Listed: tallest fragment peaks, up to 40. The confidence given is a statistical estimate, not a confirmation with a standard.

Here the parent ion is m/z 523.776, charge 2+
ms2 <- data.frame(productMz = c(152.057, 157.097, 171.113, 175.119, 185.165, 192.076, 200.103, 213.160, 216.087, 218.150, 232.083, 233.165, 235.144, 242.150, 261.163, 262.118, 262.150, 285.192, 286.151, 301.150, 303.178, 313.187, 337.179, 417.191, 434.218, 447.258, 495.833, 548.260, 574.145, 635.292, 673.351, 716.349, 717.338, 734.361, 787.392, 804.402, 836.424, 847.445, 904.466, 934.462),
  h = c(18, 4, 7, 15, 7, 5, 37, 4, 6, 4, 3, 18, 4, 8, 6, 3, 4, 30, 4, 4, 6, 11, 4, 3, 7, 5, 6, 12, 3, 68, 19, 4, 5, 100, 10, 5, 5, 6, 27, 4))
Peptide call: AAGIVSNMGAR
Estimated confidence: secure
Mods: none; Formula: C42H75N15O14S; Intensity explained: 73%; Bond coverage: 8 of 10; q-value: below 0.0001; From protein: NADPH dependent quinone reductase (SPO1435, Q5LTH9); Location: 270-280
Assignments:
  175.12 y1+ +R
  303.18 y3+ +GA
  434.22 y4+ +M
  548.26 y5+ +N
  635.29 y6+ +S
  734.36 y7+ +V
  847.45 y8+ +I
  904.47 y9+ +G
  200.10 b3+ +AAG
  313.19 b4+ +I
  286.15 y3-NH3+
  417.19 y4-NH3+
  716.35 y7-H2O+
  717.34 y7-NH3+
  285.19 a4+
  171.11 internal GI
  185.17 internal IV-CO
  213.16 internal IV
  242.15 internal AGI
  301.15 internal VSN

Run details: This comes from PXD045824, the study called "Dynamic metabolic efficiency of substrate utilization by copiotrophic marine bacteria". The study's record names Alteromonas macleodii and Ruegeria pomeroyi DSS-3. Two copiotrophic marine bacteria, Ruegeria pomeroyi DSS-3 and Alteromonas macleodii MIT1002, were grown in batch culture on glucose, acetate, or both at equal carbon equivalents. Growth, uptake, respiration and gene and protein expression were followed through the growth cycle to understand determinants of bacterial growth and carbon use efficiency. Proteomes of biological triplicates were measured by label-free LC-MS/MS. The sample: strain: DSS-3; material: cells; medium: glucose + acetate. Enzyme used for proteolysis: trypsin. Spectra from Orbitrap Fusion.